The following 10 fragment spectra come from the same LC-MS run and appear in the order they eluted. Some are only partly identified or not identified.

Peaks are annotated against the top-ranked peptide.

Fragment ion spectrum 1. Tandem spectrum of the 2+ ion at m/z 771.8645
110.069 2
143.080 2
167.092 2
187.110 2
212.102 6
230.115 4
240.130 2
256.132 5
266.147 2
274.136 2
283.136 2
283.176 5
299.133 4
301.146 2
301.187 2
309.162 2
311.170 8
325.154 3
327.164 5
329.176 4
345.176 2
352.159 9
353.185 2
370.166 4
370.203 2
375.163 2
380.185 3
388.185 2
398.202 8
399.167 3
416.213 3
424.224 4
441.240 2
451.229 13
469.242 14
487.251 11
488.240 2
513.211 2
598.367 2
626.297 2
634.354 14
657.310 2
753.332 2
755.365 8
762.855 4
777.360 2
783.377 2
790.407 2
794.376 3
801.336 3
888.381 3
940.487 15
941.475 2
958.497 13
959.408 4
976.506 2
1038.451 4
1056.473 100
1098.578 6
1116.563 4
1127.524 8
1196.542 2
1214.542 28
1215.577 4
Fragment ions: b2 (143.080), b3-H2O (212.102), b3 (230.115), a4 (301.187), b4-H2O (311.170), internal SAPA (327.164), b4 (329.176), internal ASVS (345.176), internal PYN (375.163), b5-H2O (398.202), b5 (416.213), b6-H2O (469.242), b6 (487.251), y5 (634.354), y12^2 (657.310), precursor-H2O^2 (762.855), y7-H3PO4 (790.407), y7 (888.381), y9-H3PO4 (958.497), y8 (959.408), y9-H2O (1038.451), y9 (1056.473), y11-H3PO4 (1116.563), y10 (1127.524), y11-H2O (1196.542), y11 (1214.542)
Assignment: AASVSAPASS(+79.97)PYNLK
Reliability: likely
Competing matches: AASVSAPAS(+79.97)SPYNLK, unlikely
Too few site-determining ions to place the modification firmly.

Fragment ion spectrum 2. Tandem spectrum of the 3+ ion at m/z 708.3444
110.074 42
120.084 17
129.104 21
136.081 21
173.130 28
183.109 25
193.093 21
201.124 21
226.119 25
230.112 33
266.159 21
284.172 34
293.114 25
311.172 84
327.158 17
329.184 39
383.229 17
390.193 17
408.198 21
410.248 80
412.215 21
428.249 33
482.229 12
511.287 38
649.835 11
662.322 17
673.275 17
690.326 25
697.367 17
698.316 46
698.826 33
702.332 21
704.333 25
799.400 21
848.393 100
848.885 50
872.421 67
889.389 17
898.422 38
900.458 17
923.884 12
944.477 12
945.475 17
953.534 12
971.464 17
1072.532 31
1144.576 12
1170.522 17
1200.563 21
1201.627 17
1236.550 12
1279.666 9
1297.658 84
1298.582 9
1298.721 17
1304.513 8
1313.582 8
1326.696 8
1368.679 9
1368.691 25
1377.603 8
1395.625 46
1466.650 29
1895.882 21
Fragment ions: imm(H) (110.074), internal VT (201.124), internal APG (226.119), internal TQ (230.112), y2-H2O (266.159), y2 (284.172), b4-H2O (311.172), b4 (329.184), b5 (428.249), b6-H2O (511.287), y12^2 (698.316), precursor-H2O^3 (702.332), y5 (704.333), y15-H3PO4^2 (799.400), y15^2 (848.393), y7-H3PO4 (872.421), y9-H3PO4 (1072.532), y9 (1170.522), y12-H3PO4 (1297.658), y11 (1298.582), y13-H3PO4 (1368.691), y12-H2O (1377.603), y12 (1395.625), y13 (1466.650), y17 (1895.882)
Assignment: GAVTVTQAPGATVVS(+79.97)YQEHK
Reliability: confident
Competing matches: none
Elemental formula: C89H144N25O33P; Intensity explained: 54%; Residues the ladder does not order: G1-V3, T6-Q7, G10-A11, T12-S15, Y16-E18, H19-K20

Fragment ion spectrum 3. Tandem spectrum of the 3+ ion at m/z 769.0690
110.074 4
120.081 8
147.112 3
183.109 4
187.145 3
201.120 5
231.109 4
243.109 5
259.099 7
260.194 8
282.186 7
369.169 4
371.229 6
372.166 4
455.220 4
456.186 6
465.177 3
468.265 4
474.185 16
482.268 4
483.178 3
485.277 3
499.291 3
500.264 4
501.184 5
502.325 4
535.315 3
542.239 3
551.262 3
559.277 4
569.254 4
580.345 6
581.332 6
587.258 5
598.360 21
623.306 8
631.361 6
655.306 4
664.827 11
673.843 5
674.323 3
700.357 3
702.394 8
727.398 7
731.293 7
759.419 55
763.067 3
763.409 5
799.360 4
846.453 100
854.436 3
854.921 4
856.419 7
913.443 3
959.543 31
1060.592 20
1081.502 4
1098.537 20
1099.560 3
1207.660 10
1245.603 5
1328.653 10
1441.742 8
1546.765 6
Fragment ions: imm(F) (120.081), y1 (147.112), b2-H2O (183.109), y3^2 (187.145), b2 (201.120), internal GGQ (243.109), y2 (260.194), b3-H2O (282.186), b4 (371.229), b5 (485.277), y4 (502.325), b6-H2O (580.345), b6-NH3 (581.332), b6 (598.360), y5 (631.361), y6 (702.394), b7 (727.398), y7 (759.419), precursor-H2O^3 (763.067), y8 (846.453), y16^2 (854.436), y9 (959.543), y10 (1060.592), b11-NH3 (1081.502), b11 (1098.537), y11 (1207.660), b12 (1245.603), b13-H2O (1328.653), b14-H2O (1441.742), b15 (1546.765)
Assignment: VTVANIEEGGQFTISGAEEILK
Reliability: confident
Competing matches: none
Elemental formula: C101H165N25O36; Intensity explained: 70%; Residues the ladder does not order: V1-T2, V3-A4, E8-Q11

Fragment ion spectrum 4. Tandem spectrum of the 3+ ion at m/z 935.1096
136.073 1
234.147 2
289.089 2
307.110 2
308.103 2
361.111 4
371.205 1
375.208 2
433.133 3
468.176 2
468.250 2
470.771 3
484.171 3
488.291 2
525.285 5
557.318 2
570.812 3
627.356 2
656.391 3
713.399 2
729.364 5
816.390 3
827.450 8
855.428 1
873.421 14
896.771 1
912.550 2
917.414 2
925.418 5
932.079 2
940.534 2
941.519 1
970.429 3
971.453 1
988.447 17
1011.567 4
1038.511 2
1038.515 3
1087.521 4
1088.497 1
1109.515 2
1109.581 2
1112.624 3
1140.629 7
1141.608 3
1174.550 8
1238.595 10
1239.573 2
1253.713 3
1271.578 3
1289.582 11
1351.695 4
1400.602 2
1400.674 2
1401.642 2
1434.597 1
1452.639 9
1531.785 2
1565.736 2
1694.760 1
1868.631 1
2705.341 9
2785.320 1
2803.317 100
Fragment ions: imm(Y) (136.073), y2 (234.147), y3 (371.205), b3 (375.208), y4 (468.250), b9-H3PO4^2 (470.771), b4 (488.291), y5 (525.285), b5-H3PO4 (557.318), b11-H3PO4^2 (570.812), b12-H3PO4^2 (627.356), b6-H3PO4 (656.391), b7-H3PO4 (713.399), y7 (729.364), y8 (816.390), b8-H3PO4 (827.450), y9-H2O (855.428), y9 (873.421), b8 (925.418), b9-H3PO4 (940.534), y10-H2O (970.429), y10 (988.447), b10-H3PO4 (1011.567), b9 (1038.515), y11 (1087.521), y22-H3PO4^2 (1109.515), b11-H3PO4 (1140.629), y12 (1174.550), b11 (1238.595), b12-H3PO4 (1253.713), y13-H2O (1271.578), y13 (1289.582), b12 (1351.695), y14 (1452.639), b14-H3PO4 (1531.785), y15 (1565.736), y16 (1694.760), precursor (2803.317)
Assignment: RAFLS(+79.97)VGNLAELYDSVDGSGFGPHSK
Reliability: confident
Competing matches: none
Elemental formula: C121H184N33O42P; Intensity explained: 82%; Residues the ladder does not order: R1-F3, S5-N8, G20-F21, S25-K26

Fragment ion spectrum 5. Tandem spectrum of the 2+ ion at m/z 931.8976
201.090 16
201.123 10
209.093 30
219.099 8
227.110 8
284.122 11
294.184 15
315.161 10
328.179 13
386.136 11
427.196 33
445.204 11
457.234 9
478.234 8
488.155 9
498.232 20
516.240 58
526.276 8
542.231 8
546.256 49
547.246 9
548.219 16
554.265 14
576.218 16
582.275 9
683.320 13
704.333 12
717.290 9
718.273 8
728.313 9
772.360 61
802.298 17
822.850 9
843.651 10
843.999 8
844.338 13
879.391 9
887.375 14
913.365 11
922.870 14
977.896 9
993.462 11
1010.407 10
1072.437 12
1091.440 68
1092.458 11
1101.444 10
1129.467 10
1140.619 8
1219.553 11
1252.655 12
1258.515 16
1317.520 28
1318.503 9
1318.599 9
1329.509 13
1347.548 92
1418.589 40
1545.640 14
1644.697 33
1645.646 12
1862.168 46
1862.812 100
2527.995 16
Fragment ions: y2-H2O (201.090), y2 (219.099), internal APD (284.122), internal PVP (294.184), b6-H2O (427.196), b6 (445.204), b7-H2O (498.232), b7 (516.240), y5 (546.256), internal PEPMV (554.265), b9 (728.313), y7 (772.360), b12-H3PO4 (993.462), b12 (1091.440), b14-H3PO4 (1219.553), b14 (1317.520), y12 (1347.548), y13 (1418.589), b16 (1545.640), b17 (1644.697)
Assignment: ASASGAAPDS(+79.97)PVPEPMVEA
Reliability: probable
Competing matches: none
Elemental formula: C75H120N19O32PS; Intensity explained: 49%; Residues the ladder does not order: A1-A6, P8-D9, S10-V12, P13-E14, P15-M16, E18-A19

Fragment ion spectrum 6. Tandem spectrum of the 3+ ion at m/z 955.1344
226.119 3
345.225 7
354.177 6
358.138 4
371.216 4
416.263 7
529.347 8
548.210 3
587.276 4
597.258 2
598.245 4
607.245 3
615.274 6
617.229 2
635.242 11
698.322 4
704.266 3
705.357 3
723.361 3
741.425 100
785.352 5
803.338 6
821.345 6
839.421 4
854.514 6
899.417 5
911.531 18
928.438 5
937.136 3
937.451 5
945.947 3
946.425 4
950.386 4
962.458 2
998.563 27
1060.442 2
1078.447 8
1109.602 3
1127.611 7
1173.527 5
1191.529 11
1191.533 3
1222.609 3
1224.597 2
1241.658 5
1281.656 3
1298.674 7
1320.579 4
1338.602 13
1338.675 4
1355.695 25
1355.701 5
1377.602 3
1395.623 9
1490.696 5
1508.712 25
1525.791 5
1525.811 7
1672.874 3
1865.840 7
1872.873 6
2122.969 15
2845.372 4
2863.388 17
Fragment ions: y3 (345.225), internal GGNE (358.138), y7^2 (371.216), y4 (416.263), y5 (529.347), internal PSS(+79.97)PV (548.210), b6-H2O (617.229), b6 (635.242), b7-H2O (704.266), b8-H3PO4 (723.361), y7 (741.425), b8-H2O (803.338), b8 (821.345), y8 (854.514), y9 (911.531), b9 (950.386), y10 (998.563), b10-H2O (1060.442), b10 (1078.447), y11-H2O (1109.602), y11 (1127.611), b11-H2O (1173.527), b11 (1191.529), y12 (1241.658), y13-NH3 (1281.656), y13 (1298.674), b12-H2O (1320.579), b12 (1338.602), y14-NH3 (1338.675), y14 (1355.695), b13-H2O (1377.602), b13 (1395.623), b14-H2O (1490.696), b14 (1508.712), y16 (1525.791), y17 (1672.874), b18 (1865.840), b21 (2122.969), precursor (2863.388)
Assignment: SPSS(+79.97)PVSVEQLFGIGGNESGIPDIAGLR
Reliability: likely
Competing matches: SPS(+79.97)SPVSVEQLFGIGGNESGIPDIAGLR, unlikely; S(+79.97)PSSPVSVEQLFGIGGNESGIPDIAGLR, unlikely
Too few site-determining ions to place the modification firmly.

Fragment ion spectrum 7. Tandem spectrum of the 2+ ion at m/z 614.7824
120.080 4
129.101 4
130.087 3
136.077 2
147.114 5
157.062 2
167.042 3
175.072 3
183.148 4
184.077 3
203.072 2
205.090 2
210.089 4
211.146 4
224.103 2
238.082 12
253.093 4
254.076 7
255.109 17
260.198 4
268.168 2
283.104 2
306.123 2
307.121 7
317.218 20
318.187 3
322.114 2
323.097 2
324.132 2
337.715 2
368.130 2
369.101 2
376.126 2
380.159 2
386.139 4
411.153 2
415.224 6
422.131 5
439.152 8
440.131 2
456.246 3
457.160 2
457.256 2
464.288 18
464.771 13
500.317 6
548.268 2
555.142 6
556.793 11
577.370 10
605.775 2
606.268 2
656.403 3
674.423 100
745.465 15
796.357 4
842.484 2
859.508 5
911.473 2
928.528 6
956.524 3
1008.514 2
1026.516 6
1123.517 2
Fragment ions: imm(F) (120.080), y1-NH3 (130.087), y1 (147.114), a2 (175.072), internal PL-CO (183.148), internal PL (211.146), y2 (260.198), y3 (317.218), y6^2 (337.715), b5-H3PO4 (457.160), y4 (464.288), y9-H3PO4^2 (464.771), y10-H2O^2 (548.268), b5 (555.142), y5 (577.370), precursor-H2O^2 (605.775), precursor-NH3^2 (606.268), y6 (674.423), y7 (745.465), y8-NH3 (842.484), y8 (859.508), y9-H3PO4 (928.528), y9 (1026.516)
Assignment: DSS(+79.97)NAPLFGLK
Reliability: confident
Competing matches: none
Elemental formula: C51H82N13O20P; Intensity explained: 60%; Residues the ladder does not order: D1-S2

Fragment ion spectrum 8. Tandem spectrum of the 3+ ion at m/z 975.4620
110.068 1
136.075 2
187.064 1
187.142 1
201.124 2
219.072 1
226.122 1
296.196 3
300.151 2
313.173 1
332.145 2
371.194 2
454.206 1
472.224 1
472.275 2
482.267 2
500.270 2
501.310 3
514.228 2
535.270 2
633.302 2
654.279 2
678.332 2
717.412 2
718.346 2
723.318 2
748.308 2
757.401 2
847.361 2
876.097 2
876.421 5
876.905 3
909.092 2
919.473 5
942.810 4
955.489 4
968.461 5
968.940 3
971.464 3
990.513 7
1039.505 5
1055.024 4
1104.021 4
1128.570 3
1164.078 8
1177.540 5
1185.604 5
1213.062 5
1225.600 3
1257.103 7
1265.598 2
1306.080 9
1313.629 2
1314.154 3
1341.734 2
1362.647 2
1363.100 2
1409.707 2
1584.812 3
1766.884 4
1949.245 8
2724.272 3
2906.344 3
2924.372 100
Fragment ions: b2 (201.124), b3-H2O (296.196), internal IGEA (371.194), a5 (472.275), b5-H2O (482.267), b5 (500.270), y5 (501.310), b7 (718.346), y18-H3PO4^2 (919.473), precursor-H3PO4^3 (942.810), y18^2 (968.461), b10-H2O (971.464), y20-H3PO4^2 (990.513), y20^2 (1039.505), y21-H3PO4^2 (1055.024), y21^2 (1104.021), y22-H3PO4^2 (1128.570), y23-H3PO4^2 (1164.078), y22^2 (1177.540), y11 (1185.604), y23^2 (1213.062), y25-H3PO4^2 (1257.103), y25^2 (1306.080), b14-H3PO4 (1313.629), y12 (1341.734), y26^2 (1362.647), y15 (1584.812), y17-H3PO4 (1766.884), y26 (2724.272), precursor (2924.372)
Assignment: VTIGEAM(+15.99)EAAALS(+79.97)AGDRPLEETDAAAIR
Reliability: likely
Competing matches: VTIGEAM(+15.99)EAAALSAGDRPLEET(+79.97)DAAAIR, unlikely
Too few site-determining ions to place the modification firmly.

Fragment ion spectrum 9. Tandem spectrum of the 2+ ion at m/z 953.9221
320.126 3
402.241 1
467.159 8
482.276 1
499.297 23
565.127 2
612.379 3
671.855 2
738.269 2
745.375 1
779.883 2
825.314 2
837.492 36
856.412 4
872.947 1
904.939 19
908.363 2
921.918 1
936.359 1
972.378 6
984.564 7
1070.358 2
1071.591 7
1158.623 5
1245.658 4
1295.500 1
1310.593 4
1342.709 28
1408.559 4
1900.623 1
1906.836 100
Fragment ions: b3-H3PO4 (320.126), y3 (402.241), b4-H3PO4 (467.159), y4-NH3 (482.276), y4 (499.297), b4 (565.127), y5 (612.379), y12^2 (671.855), b7-H3PO4 (738.269), y13^2 (745.375), y14-H3PO4^2 (779.883), b8-H3PO4 (825.314), y7 (837.492), precursor-H3PO4^2 (904.939), precursor-CH4SO^2 (921.918), b9-H3PO4 (972.378), y8 (984.564), b9 (1070.358), y9 (1071.591), y10 (1158.623), y11 (1245.658), y12 (1342.709), b12 (1408.559), precursor (1906.836)
Assignment: SYS(+79.97)M(+15.99)PSSSFPQLPNIR
Reliability: probable
Competing matches: S(+79.97)YSM(+15.99)PSSSFPQLPNIR, unlikely
Too few site-determining ions to place the modification firmly.
Elemental formula: C80H124N21O29PS; Intensity explained: 95%; Residues the ladder does not order: S1-S3, P10-Q11, N14-R16

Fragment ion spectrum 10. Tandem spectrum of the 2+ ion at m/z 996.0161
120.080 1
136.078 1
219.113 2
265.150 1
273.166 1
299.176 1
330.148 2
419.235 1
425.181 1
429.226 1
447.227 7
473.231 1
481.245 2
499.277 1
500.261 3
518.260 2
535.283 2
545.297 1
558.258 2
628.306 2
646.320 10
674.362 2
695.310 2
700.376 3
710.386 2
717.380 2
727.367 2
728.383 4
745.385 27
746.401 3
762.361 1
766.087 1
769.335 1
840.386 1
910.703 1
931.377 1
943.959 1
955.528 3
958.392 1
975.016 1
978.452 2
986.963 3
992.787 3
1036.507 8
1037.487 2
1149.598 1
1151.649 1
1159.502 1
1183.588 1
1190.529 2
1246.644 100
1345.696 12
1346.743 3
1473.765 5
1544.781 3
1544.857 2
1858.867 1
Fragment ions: imm(F) (120.080), imm(Y) (136.078), internal AF (219.113), b3-H2O (330.148), b4 (447.227), b5 (518.260), b6-H2O (628.306), b6 (646.320), b7-H2O (727.367), y14-H2O^2 (728.383), b7 (745.385), y7 (769.335), y8 (840.386), b9 (955.528), y10 (1036.507), y11 (1149.598), b11 (1151.649), y12 (1246.644), y13 (1345.696), y14 (1473.765), y15 (1544.781)
Assignment: EAFVAQVPLPVATGYTDGR
Reliability: probable
Competing matches: none
Elemental formula: C90H139N23O28; Intensity explained: 76%; Residues the ladder does not order: E1-V4, P10-V11, T13-R19

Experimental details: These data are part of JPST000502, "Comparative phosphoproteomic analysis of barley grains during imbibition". Embryos from imbibed half-grains were extracted in 8 M urea, digested with Lys-C and trypsin, and SDB-XC desalted. Phosphopeptides were enriched by HAMMOC titania tips and analysed by LC-MS/MS on a TripleTOF 5600. Conditions of this sample: organism: Hordeum vulgare; strain: Golden Promise; material: embryo; extract: phosphopeptide enrichment (HAMMOC, titania). The sample was digested using trypsin. MS used: TripleTOF 5600.